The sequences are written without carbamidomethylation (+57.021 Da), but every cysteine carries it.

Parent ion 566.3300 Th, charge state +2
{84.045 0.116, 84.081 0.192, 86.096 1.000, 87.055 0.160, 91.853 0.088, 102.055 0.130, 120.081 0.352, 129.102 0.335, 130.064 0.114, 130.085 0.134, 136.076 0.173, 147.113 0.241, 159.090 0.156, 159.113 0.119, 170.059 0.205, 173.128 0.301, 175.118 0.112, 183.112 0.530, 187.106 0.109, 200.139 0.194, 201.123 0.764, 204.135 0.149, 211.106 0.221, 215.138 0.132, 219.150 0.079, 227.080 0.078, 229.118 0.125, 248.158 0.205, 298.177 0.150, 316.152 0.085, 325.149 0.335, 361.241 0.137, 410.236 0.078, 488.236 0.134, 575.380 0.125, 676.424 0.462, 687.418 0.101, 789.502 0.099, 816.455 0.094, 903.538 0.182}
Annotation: {"imm(E-H2O)": 84.045, "imm(K-NH3)": 84.081, "imm(L/I)": 86.096, "imm(N)": 87.055, "a1": 102.055, "y1-H2O": 129.102, "y1-NH3": 130.085, "y1": 147.113, "a2": 201.123, "b2-H2O": 211.106, "int. IT": 215.138, "b2": 229.118, "y2": 248.158, "b3-H2O": 325.149, "y3": 361.241, "y5": 575.380, "y6": 676.424, "y7": 789.502, "y8": 903.538}
Plausible peptides:
* EVNITTLITK, 0.90
Molecular formula: C50H90N12O17 | Theoretical neutral mass: 1130.6547 Da | Precursor error: -8.2 ppm | Share of listed intensity explained: 60% | Cleavages seen: 7 of 9 | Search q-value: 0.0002 | From protein: ATP-dependent helicase FUN30 (FUN30, P31380) | Position in protein: 1067-1076 | Organism: Saccharomyces cerevisiae | Order not shown by the fragments: E1-V2, T6-L7

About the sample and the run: Sampled organism(s): Saccharomyces cerevisiae. Benchmark study testing how statistical analysis affects the detection of differentially abundant proteins in label-free LC-MS/MS. Four samples with a constant yeast tryptic digest background were spiked with six proteins at different known amounts, and each sample was analysed in three acquisitions. This project holds the OpenMS analysis exported to mzTab. Conditions of this sample: strain: S288c (ATCC 204508); material: tryptic digest of whole cells with spiked-in protein digests; spike-in mixture: sample 1. Digestion of the proteins employed trypsin. Instrument: Q Exactive; fragmentation: HCD.